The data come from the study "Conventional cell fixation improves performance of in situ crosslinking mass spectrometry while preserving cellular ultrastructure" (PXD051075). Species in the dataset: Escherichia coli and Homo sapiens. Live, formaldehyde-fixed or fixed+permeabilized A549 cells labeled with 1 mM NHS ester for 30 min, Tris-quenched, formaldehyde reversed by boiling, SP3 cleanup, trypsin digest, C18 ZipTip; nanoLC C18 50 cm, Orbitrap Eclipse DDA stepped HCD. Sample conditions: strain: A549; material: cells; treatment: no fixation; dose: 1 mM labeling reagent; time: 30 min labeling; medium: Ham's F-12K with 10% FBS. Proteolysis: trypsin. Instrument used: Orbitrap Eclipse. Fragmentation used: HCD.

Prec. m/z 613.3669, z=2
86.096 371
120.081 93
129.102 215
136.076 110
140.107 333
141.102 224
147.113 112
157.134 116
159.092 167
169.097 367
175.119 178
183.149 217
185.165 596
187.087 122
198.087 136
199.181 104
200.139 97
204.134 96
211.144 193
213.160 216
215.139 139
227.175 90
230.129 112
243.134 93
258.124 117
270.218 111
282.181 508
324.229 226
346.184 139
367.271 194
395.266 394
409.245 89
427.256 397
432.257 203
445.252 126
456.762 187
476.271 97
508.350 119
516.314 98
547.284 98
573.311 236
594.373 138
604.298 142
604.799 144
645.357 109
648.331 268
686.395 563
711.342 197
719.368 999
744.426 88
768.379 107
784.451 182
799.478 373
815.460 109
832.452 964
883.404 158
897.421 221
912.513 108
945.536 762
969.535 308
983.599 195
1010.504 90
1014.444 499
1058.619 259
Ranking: {"LEK[Propionyl]IIQVGNR": "fairly confident, 90%"}
Modifications: propionylation on K3 | Bonds covered: 7 of 9 | Taxon: Homo sapiens | Observed mass: 1224.719 Da
Fragment matches: 86.096 imm. L/I | 175.119 y1 | 215.139 a2 | 243.134 b2 | 346.184 y3 | 409.245 b3-18 | 427.256 b3 | 445.252 y4 | 573.311 y5 | 686.395 y6 | 799.478 y7 | 983.599 y8